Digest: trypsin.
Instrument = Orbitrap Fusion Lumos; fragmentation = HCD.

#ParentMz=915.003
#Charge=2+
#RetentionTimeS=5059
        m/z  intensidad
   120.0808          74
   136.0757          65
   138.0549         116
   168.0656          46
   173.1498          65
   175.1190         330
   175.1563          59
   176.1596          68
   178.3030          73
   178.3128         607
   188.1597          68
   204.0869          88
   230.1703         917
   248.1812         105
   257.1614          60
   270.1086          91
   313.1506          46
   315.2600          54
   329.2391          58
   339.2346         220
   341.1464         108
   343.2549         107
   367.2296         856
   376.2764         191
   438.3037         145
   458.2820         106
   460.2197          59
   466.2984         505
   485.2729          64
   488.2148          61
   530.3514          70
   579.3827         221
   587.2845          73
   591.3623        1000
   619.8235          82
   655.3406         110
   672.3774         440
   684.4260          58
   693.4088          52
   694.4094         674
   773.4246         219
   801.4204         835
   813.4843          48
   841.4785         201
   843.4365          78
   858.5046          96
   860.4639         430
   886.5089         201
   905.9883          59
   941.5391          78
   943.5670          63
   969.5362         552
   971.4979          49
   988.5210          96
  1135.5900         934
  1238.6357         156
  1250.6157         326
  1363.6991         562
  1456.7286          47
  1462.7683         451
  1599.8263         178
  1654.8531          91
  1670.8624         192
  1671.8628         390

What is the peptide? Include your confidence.
1. [+229.1629]-HVLDFQPGDAFVVR: confident, 99%

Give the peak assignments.
y1 (175.1190), y5 (591.3623), y8 (860.4639), y9 (988.5210), y10 (1135.5900), y11 (1250.6157), y12 (1363.6991), y13 (1462.7683), b1 (367.2296), b2 (466.2984), b3 (579.3827), b4 (694.4094), b5 (841.4785), b6 (969.5362), b9 (1238.6357), b9^2 (619.8235), b10^2 (655.3406), y2-NH3 (257.1614), y8-NH3 (843.4365), y9-NH3 (971.4979), a1 (339.2346), a2 (438.3037), a5 (813.4843), a6 (941.5391), prec-H2O^2 (905.9883), internal-PGD (270.1086), internal-PGDA (341.1464), internal-DFQP (488.2148), internal-PGDAFV (587.2845), immonium F (120.0808), cleaved tag (230.1703)

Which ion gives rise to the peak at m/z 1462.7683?
The signal at m/z 1462.7683 is annotated y13: the last 13 residues (VLDFQPGDAFVVR), charge 1+.

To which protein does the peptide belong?
Beta carbonic anhydrase 1, chloroplastic (BCA1, P27140), residues 176 to 189; number of other genes with the same peptide: 2.